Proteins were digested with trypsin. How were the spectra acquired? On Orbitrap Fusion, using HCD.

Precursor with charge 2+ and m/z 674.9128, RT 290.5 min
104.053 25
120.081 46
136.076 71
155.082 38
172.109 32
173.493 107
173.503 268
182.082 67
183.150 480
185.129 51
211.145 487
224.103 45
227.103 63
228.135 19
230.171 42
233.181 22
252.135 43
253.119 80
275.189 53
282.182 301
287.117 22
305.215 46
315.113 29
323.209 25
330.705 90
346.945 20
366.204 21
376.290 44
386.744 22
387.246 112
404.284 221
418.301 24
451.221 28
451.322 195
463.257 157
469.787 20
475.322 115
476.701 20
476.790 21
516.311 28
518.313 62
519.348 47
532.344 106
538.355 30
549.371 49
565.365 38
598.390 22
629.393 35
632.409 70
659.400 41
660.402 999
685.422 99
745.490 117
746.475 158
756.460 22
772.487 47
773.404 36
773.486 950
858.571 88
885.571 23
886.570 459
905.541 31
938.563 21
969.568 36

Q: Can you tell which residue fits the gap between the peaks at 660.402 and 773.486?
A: The spacing of 113.084 matches leucine or isoleucine (L/I), whose residue mass is 113.084.

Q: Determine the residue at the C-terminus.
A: Tyrosine [Y].

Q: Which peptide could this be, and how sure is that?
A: {"(+304.21)-VAGQLLPLAY": "very strong"}

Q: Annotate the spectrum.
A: y1 at 182.082; y2 at 253.119; y3 at 366.204; y4 at 463.257; b1 at 404.284; b2 at 475.322; b3 at 532.344; b4 at 660.402; b5 at 773.486; b6 at 886.570; b5-NH3 at 756.460; a1 at 376.290; a4 at 632.409; a5 at 745.490; a6 at 858.571; internal LP-CO at 183.150; internal LA at 185.129; internal LP at 211.145; internal PLA at 282.182; immonium Y at 136.076; intact tag at 305.215

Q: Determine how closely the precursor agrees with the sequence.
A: The calculated m/z comes out at 674.9116, for an error of +1.8 ppm.

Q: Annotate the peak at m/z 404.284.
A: The ion at m/z 404.284 is b1, corresponding to the first residue (V), charge 1+.

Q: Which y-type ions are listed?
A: y1, y2, y3 and y4.

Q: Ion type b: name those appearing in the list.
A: b1, b2, b3, b4, b5 and b6.